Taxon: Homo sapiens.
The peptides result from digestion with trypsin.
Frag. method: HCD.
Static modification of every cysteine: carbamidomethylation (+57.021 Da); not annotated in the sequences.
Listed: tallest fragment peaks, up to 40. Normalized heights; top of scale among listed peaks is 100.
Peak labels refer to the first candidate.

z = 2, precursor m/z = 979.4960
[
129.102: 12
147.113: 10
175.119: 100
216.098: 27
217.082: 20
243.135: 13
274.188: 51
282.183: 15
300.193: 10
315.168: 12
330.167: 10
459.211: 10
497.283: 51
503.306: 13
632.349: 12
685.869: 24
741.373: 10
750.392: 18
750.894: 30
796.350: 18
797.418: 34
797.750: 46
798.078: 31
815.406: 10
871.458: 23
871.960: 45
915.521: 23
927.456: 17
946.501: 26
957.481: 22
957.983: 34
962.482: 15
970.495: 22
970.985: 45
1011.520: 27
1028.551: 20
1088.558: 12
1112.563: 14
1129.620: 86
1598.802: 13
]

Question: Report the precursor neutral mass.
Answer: The neutral mass is 1956.977 Da, from (m/z − 1.00728) × 2.

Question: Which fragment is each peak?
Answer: {"175.12": "y1 +R", "503.31": "y4 +TRA", "632.35": "y5 +E", "1028.55": "y9", "685.87": "y12^2 +QLT", "750.39": "y13^2 +E", "871.46": "y15^2 +LE", "217.08": "b2 +SE", "330.17": "b3 +L", "459.21": "b4 +E", "815.41": "y7-17", "1011.52": "y9-17", "1112.56": "y10-17", "970.50": "p-18^2", "970.99": "p-17^2", "750.89": "y13^2 M+1", "871.96": "y15^2 M+1"}

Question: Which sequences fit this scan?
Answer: SELEEQLTPVAEETRAR [0.99]

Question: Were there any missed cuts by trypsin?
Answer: Total missed: 1 (after R15).

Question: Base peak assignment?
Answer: m/z 175.119 is labelled y1, which refers to the last residue (R), charge 1+.